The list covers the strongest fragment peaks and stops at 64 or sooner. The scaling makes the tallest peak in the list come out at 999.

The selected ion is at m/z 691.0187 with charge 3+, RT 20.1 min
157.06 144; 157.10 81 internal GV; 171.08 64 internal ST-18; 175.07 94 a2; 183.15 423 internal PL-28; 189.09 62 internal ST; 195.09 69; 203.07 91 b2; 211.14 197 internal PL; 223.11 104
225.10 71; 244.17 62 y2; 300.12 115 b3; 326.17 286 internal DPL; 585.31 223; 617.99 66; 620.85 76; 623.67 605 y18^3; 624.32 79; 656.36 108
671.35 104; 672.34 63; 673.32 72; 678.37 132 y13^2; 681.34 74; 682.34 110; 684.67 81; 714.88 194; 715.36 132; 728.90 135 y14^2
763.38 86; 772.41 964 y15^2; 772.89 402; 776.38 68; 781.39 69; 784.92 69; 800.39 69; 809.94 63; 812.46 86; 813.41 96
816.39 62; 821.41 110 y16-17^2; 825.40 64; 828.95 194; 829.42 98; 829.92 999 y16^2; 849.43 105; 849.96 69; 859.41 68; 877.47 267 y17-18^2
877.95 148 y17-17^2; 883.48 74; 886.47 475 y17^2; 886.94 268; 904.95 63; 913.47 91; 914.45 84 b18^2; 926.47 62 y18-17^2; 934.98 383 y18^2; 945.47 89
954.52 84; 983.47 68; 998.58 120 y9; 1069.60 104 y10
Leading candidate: SDPLDSTSAQAGEGVQRKKP
How sure: probable
Chemical formula: C85H143N27O33
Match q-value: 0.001
Organism: Homo sapiens
Order taken from the database: S1-D2, S8-Q10, G12-K18, K19-P20

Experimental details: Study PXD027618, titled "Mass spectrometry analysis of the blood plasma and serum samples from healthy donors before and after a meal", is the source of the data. Biological source: Homo sapiens. Sample details: material: blood serum; clinical group: healthy; extract: endogenous peptides (below 10 kDa ultrafiltrate, C18 desalted). The experiment did not involve protease digestion of the sample. The instrument used was Q Exactive HF.